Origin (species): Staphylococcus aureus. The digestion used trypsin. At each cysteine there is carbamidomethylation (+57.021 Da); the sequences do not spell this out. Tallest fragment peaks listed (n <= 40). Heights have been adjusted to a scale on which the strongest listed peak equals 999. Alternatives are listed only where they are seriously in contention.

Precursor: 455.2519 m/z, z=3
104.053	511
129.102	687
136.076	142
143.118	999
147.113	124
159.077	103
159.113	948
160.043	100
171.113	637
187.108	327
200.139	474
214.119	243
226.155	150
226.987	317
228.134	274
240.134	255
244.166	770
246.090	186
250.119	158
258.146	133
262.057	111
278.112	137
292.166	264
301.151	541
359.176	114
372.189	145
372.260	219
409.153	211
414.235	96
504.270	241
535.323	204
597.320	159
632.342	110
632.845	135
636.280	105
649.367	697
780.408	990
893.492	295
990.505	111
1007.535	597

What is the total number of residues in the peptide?
Length: 12 residues.

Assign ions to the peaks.
  104.053 immonium M
  129.102 y1-18
  136.076 immonium Y
  143.118 a2
  147.113 y1
  159.077 internal AS
  159.113 internal SV-28
  171.113 b2
  187.108 internal SV
  200.139 internal NI-28
  214.119 internal VN
  226.155 y2-18
  228.134 internal NI
  240.134 b3-18
  244.166 y2
  246.090 internal MN
  250.119 internal NY-28
  258.146 b3
  278.112 internal NY
  292.166 internal YK
  301.151 internal SVN
  359.176 internal NIM
  372.189 internal ASVN
  372.260 y3
  409.153 internal MNY
  414.235 internal SVNI
  504.270 y8^2+
  535.323 y4
  597.320 y10^2+
  632.342 y5-17
  632.845 y11^2+
  649.367 y5
  780.408 y6
  893.492 y7
  990.505 y8-17
  1007.535 y8

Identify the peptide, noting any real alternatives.
  VASVNIMNYKPK [0.99]

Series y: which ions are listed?
y1, y2, y3, y4, y5, y6, y7, y8, y10 and y11.

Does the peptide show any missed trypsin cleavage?
No site was missed.

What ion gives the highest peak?
Assignment for m/z 143.118: a2, i.e. the first 2 residues (VA), charge 1+, minus CO.

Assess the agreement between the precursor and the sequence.
Referenced to the computed m/z of 455.2516, the error is +0.7 ppm.